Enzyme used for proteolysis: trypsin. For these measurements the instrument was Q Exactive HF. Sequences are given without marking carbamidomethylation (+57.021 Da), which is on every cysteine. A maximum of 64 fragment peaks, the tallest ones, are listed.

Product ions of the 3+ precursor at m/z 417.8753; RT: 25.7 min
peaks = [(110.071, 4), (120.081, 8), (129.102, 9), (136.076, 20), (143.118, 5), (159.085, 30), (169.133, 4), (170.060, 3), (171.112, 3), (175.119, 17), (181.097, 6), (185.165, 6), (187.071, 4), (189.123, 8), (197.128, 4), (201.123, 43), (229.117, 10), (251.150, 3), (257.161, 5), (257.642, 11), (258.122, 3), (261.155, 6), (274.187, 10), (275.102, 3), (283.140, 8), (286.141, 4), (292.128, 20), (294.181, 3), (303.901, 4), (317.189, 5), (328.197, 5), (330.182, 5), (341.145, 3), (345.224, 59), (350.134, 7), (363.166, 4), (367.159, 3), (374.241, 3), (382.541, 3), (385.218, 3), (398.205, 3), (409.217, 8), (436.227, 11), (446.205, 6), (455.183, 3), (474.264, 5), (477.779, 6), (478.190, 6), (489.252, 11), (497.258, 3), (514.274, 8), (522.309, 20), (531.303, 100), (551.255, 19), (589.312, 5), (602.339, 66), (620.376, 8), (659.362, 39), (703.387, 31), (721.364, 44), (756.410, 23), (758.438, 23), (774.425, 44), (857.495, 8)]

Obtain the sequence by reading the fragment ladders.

Converting the precursor at m/z 417.8753 (3+) to neutral mass gives 1250.604 Da.

y-ion series, C-terminus onward, starting at 19.018 (water plus a proton):
y1 175.119: +156.101 = R
y2 274.187: +99.068 = V
y3 345.224: +71.037 = A
y4 531.303: +186.079 = W
y5 602.339: +71.036 = A
y6 703.387: +101.048 = T
y7 774.425: +71.038 = A
The gap from the last y ion to the whole peptide (MH+) is 477.19, which corresponds to a stretch that the mass alone does not identify

b ladder, starting at 1.007 for a proton, read from the N-terminus:
b? 187.071: +186.064 = possibly W, or A + D, or E + G (order not shown)
b? 350.134: +163.063 = Y
b? 478.190: +128.056 = Q

So far the sequence reads <186.064>YQATAWAVR, with masses in place of the unread parts.

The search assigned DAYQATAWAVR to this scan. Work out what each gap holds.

186.064 Da is DA, whose residues add up to 186.064.
Total: 1250.604 Da calculated, 1250.604 Da from the precursor.

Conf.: 0.99
Fragment annotation: y4 (531.303); y5 (602.339); y3 (345.224); y7 (774.425); y6 (703.387); y7-H2O (756.410); immonium Y (136.076); int YQ (292.128); y1 (175.119); y4-NH3^2 (257.642); y2 (274.187); y4-NH3 (514.274); b3 (350.134); b4 (478.190); y2-NH3 (257.161); int AV-CO (143.118); y3-NH3 (328.197); b2 (187.071); int AYQ (363.166); int AW (258.122); int AV (171.112)